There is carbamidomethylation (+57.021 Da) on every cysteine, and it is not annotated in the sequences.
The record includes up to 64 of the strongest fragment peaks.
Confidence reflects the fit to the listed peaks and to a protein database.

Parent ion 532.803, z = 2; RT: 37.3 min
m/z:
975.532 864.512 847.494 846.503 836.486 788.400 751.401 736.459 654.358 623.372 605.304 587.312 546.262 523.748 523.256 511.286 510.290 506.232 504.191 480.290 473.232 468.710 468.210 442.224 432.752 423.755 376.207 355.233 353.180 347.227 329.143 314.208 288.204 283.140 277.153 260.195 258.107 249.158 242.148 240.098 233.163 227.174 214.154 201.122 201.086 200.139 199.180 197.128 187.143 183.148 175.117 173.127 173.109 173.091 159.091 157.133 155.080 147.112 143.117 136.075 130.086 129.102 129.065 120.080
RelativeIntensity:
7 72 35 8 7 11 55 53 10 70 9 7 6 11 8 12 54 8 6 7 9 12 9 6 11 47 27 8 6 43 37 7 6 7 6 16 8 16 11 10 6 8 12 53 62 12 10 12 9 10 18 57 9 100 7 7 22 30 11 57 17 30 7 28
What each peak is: y1 +K 147.112 | y2 +L 260.195 | y3 +S 347.227 | y4 +Y 510.290 | y5 +L 623.372 | y6 +I 736.459 | y7 +Q 864.512 | b2 +AE 201.086 | b3 +Q 329.143 | b4 +I 442.224 | y1-H2O 129.102 | y1-NH3 130.086 | y7-H2O 846.503 | y7-NH3 847.494 | y7-H2O 2+ 423.755 | a2 173.091 | SL-CO internal 173.127 | IL-CO internal 199.180 | SL internal 201.122 | QI-CO internal 214.154 | IL internal 227.174 | EQ-H2O internal 240.098 | QI internal 242.148 | LY-CO internal 249.158 | EQ internal 258.107 | LY internal 277.153 | QIL internal 355.233 | immonium Y 136.075
Possible peptides: {"AEQILYSLK": "confident"}
PTMs: none
Monoisotopic mass: 1063.5914 Da
Bonds covered: 7 of 8
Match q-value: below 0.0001
Protein match: Nucleoporin_N domain-containing protein (npp-8, Q95Y15)
Species: Caenorhabditis elegans
Order not shown by the fragments: A1-E2

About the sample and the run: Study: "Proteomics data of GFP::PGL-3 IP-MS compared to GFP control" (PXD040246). In terms of species, the sample is from Caenorhabditis elegans. Experimental condition: material: embryos; treatment: heat stress (26 °C); extract: GFP-Trap immunoprecipitation. Protein digestion was performed with trypsin. Instrument: Orbitrap Exploris 480, HCD.